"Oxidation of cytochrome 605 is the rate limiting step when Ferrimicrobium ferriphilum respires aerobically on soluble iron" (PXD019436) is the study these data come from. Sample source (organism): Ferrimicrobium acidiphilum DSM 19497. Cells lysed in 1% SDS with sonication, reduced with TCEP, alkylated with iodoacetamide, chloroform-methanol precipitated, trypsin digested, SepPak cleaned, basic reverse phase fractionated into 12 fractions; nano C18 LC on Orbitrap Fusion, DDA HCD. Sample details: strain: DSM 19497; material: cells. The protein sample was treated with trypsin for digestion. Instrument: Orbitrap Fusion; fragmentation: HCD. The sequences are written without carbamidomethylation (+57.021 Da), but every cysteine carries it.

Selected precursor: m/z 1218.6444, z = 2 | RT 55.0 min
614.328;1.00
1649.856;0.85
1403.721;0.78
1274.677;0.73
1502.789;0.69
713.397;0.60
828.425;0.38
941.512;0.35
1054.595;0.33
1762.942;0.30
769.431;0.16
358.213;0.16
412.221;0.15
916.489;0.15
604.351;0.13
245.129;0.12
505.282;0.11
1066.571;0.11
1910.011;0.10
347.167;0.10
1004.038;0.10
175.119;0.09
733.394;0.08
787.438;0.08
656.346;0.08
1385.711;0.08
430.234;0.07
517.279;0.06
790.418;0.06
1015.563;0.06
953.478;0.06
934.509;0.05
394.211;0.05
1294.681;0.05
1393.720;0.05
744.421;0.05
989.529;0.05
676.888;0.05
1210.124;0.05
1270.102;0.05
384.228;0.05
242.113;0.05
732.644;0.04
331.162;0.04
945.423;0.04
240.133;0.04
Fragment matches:
mz,ion
175.119,y1 +R
347.167,y3 +GD
517.279,y5 +GL
614.328,y6 +P
713.397,y7 +V
828.425,y8 +D
941.512,y9 +L
1054.595,y10 +L
1274.677,y12 +GY
1403.721,y13 +E
1502.789,y14 +V
1649.856,y15 +F
1762.942,y16 +L
1910.011,y17 +F
1004.038,y18^2+ +P
430.234,b5
787.438,b8 +PFL
934.509,b9 +F
1385.711,y13-18
412.221,b5-18
656.346,b7-18
769.431,b8-18
916.489,b9-18
1015.563,b10-18
1210.124,precursor-17^2+
245.129,internal PF
331.162,internal ATGT
358.213,internal PFL
505.282,internal PFLF
604.351,internal PFLFV
733.394,internal PFLFVE
Likeliest peptide: VATGTPFLFVEGYLLDVPGLGDR
Conf.: near certain, 99%
Not ruled out: n/a
Mods: none | Cleavages seen: 15 of 22 | Organism: Ferrimicrobium acidiphilum | Measured neutral mass: 2435.274 Da